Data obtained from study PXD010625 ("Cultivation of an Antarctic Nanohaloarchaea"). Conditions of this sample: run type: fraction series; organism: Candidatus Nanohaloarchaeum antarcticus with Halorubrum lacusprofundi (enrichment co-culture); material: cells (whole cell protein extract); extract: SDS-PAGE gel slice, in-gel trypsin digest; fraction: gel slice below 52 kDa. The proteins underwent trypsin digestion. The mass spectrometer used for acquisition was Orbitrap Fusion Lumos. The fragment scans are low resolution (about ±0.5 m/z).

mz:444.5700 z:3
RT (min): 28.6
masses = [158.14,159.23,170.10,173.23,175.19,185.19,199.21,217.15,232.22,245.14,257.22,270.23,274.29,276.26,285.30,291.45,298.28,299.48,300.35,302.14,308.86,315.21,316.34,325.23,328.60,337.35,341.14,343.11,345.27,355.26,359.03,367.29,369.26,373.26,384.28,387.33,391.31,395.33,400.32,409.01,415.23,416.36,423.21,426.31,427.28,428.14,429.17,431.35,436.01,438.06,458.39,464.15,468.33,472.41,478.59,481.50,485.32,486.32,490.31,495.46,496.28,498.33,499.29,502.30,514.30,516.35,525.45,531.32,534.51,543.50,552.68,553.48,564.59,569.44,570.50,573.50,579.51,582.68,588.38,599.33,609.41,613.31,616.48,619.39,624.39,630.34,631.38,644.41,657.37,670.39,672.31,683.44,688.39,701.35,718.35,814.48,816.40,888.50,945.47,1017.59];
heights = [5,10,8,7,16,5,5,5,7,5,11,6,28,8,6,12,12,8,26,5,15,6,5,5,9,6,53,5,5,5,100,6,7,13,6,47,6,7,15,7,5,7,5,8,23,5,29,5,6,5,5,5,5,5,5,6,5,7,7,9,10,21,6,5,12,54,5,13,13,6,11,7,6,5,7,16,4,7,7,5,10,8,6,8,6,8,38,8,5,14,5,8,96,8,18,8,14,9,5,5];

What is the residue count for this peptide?
Peptide length = 11 residues.

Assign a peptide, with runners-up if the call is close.
WKESIGDEIVR (almost certain)

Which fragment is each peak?
159.23 imm W, 175.19 y1, 257.22 y2-NH3, 274.29 y2, 298.28 b2-NH3, 315.21 b2, 369.26 y3-H2O, 387.33 y3, 416.36 a3, 426.31 b3-H2O, 427.28 b3-NH3, 428.14 b3-NH3 13C, 498.33 y4-H2O, 514.30 b4-NH3, 516.35 y4, 531.32 b4, 573.50 y10^2, 631.38 y5, 644.41 b5, 670.39 y6-H2O, 683.44 b6-H2O, 688.39 y6, 701.35 b6, 816.40 b7, 888.50 y8, 945.47 b8, 1017.59 y9

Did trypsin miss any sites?
1 missed, following K2.

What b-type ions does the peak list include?
b2, b4, b5, b6, b7 and b8.

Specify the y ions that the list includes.
y1, y2, y3, y4, y5, y6, y8, y9 and y10.

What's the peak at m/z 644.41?
The m/z 644.41 peak is b5, meaning the first 5 residues (WKESI), charge 1+.